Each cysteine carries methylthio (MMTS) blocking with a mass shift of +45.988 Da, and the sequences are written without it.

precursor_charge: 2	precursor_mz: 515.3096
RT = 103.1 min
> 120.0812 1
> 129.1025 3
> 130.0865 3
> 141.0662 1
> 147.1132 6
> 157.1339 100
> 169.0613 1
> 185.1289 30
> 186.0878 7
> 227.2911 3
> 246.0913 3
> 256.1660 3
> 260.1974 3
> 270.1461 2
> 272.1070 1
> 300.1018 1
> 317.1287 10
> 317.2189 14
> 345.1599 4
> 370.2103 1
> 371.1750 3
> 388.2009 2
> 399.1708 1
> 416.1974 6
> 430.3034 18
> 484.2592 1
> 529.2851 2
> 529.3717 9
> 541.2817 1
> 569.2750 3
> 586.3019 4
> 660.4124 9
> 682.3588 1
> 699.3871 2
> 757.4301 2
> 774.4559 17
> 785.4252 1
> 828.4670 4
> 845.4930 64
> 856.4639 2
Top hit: AIANMVLGLK 99%
Modified residues: none
Monoisotopic mass: 1028.6052 Da
Intensity explained: 90%
Precursor neutral mass: 1028.605 Da
Fragment matches: 147.1132 [y(1)]; 260.1974 [y(2)]; 317.2189 [y(3)]; 430.3034 [y(4)]; 529.3717 [y(5)]; 660.4124 [y(6)]; 774.4559 [y(7)]; 845.4930 [y(8)]; 185.1289 [b(2)]; 256.1660 [b(3)]; 370.2103 [b(4)]; 129.1025 [y(1)-H2O]; 130.0865 [y(1)-NH3]; 757.4301 [y(7)-NH3]; 828.4670 [y(8)-NH3]; 157.1339 [a(2)]; 186.0878 [internal-AN]; 246.0913 [internal-NM]; 317.1287 [internal-ANM]; 345.1599 [internal-NMV]; 416.1974 [internal-ANMV]

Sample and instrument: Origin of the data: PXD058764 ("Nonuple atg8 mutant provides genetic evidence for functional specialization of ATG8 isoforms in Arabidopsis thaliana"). organism=Arabidopsis thaliana. Recorded for this sample: strain: Col-0; material: seedlings, 7-day-old; extract: streptavidin pull-down of biotinylated proteins, on-bead trypsin digest. The proteins were cleaved with trypsin. Setup: Orbitrap Exploris 480, HCD.